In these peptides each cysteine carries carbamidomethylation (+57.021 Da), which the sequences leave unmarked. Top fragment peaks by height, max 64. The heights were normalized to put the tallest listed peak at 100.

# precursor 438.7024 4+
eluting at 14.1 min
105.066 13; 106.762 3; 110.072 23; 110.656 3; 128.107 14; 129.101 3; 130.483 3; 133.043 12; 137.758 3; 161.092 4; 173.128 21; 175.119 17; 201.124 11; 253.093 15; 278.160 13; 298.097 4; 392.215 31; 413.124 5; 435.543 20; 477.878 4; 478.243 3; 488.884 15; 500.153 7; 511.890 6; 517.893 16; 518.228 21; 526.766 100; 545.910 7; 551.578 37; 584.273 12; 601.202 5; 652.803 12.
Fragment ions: 110.072 (Imm-H), 133.043 (Imm-C(cam)), 173.128 (a2), 175.119 (y1), 201.124 (b2), 253.093 (internal-HD), 278.160 (y4++), 298.097 (internal-CH), 392.215 (y6++), 413.124 (internal-CHD), 435.543 (y11+++), 478.243 (y8++), 488.884 (y12+++), 500.153 (internal-SCHD), 517.893 (y13+++), 518.228 (y13+++ isotope), 526.766 (y9++), 551.578 (y14+++), 584.273 (y10++), 652.803 (y11++)
ID: VTSCHDPGDVEHSRR (confidence 0.99)
Modified residues: only the fixed ones
Chemical formula: C69H110N26O26S
Matched intensity: 86%
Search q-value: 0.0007
Residues whose order the peaks leave open: G8-D9, V10-E11, H12-R14

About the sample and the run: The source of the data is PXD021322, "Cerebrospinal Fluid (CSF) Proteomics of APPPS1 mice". Sampled organism(s): Mus musculus. The sample: material: cerebrospinal fluid; time: adult. The digestion used trypsin. Instrument: Q Exactive; fragmentation: HCD.